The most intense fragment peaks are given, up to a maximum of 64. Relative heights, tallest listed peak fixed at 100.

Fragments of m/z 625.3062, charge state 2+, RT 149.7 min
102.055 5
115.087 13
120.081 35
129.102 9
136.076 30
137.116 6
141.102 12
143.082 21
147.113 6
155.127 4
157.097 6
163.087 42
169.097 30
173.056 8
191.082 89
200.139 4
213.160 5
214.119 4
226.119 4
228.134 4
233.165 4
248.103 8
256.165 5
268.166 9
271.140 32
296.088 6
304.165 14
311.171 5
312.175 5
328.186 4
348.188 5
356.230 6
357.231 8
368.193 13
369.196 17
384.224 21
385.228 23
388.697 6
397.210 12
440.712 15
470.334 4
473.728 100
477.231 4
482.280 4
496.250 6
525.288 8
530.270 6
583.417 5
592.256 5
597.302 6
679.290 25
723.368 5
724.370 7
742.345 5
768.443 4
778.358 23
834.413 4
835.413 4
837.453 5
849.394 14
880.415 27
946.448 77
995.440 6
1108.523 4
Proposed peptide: [Carbamyl]-FLPAVSDENSK
Probability: 0.99
Competing matches: none
Modifications: carbamylation on the N-terminus
Explained intensity: 56%
Protein: 28S rRNA (cytosine(4447)-C(5))-methyltransferase (NOP2, P46087)
Position in protein: 31-41
Explained peaks: 102.055 (immonium E), 120.081 (immonium F), 129.102 (y1-H2O), 141.102 (internal PA-CO), 147.113 (y1), 163.087 (a1), 169.097 (internal PA), 191.082 (b1), 268.166 (internal PAV), 304.165 (b2), 348.188 (y3), 473.728 (y9++), 477.231 (y4), 530.270 (y10++), 592.256 (y5), 679.290 (y6), 778.358 (y7), 849.394 (y8), 946.448 (y9)

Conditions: Taxon: Homo sapiens. Sample conditions: material: cells; strain: 143B.TK- and its rho0 derivative (mixed); method: SILAC labelling, Q Exactive; silac mix: rho0 cells versus parental 143B.TK- cells. The proteins were cleaved with trypsin. Fragmentation technique: HCD.